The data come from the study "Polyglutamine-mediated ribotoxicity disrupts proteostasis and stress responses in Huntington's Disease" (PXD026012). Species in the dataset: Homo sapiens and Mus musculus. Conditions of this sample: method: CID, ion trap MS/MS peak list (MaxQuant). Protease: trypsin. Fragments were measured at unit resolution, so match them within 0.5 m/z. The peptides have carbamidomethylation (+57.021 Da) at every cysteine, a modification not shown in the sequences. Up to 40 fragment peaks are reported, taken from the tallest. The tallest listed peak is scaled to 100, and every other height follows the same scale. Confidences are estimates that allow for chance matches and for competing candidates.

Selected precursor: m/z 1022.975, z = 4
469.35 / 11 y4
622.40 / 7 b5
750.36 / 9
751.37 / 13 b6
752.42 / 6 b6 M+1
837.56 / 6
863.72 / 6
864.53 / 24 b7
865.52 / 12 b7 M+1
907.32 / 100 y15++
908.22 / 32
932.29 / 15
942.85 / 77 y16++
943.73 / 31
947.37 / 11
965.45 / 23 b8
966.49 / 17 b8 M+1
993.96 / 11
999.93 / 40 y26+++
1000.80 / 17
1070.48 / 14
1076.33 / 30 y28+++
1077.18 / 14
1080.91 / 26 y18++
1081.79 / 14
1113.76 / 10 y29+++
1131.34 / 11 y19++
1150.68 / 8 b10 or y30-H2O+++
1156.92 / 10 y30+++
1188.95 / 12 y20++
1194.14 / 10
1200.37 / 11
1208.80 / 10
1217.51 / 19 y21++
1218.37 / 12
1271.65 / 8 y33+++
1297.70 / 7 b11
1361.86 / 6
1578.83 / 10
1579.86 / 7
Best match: [+43.0058]-AYSQEEITQGFEETGDTLYAPYSTHFQLQNQPPQK, 40%; something else, 60%
Precursor neutral mass: 4087.871 Da